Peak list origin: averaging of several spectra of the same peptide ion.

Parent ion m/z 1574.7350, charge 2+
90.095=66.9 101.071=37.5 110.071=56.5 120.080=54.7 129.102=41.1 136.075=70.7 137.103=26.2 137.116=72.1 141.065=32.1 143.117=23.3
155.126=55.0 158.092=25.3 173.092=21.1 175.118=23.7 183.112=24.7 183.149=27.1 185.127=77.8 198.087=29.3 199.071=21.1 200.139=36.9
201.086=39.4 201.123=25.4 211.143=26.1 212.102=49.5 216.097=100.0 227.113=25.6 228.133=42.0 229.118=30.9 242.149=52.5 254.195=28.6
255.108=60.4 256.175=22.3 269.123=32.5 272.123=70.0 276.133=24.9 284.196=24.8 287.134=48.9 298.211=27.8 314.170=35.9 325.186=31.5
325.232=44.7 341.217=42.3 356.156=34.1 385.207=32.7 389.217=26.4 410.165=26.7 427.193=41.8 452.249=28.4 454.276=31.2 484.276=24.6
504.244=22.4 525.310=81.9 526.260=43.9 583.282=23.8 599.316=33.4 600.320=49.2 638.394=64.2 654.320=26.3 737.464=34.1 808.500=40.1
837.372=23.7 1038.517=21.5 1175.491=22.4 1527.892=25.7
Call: [+100.0160]-M[+15.9949]NTAVGDEGGYAPNLGSNAEALAVIAEAVK[+100.0160] (confidence 60%)
Labelled peaks: 136.075 immonium Y, 229.118 y1-H2O, 599.316 y5-H2O

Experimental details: Sample from Escherichia coli. Peptide fragmentation: HCD.